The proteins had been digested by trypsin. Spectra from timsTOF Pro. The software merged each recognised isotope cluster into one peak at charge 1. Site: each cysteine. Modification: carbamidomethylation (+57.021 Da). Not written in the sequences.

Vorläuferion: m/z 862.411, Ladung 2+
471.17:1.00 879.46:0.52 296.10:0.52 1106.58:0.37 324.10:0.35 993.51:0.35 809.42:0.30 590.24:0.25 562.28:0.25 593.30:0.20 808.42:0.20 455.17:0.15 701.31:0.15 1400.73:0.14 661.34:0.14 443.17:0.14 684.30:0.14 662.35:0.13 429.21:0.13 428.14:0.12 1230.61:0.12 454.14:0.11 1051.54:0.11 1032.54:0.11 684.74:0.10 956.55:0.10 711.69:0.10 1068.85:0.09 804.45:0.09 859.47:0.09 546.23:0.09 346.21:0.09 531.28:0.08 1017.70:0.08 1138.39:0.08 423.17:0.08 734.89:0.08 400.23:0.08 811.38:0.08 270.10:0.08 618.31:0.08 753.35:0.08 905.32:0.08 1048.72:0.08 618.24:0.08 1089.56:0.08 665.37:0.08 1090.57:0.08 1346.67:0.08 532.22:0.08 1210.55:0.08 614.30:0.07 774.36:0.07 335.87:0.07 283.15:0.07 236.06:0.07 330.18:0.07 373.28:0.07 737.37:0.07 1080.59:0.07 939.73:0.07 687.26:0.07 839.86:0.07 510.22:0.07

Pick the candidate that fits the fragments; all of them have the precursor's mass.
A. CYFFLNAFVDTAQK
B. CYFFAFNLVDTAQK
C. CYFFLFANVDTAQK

Best fit: A

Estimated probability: 99%
Peak identities: y3 346.21, y5 562.28, y7 808.42, y8 879.46, y9 993.51, y10 1106.58, y12 1400.73, b2 324.10, b3 471.17, b4 618.24, y10-NH3 1089.56, y11-H2O 2+ 618.31, a2 296.10, a3 443.17, a4 590.24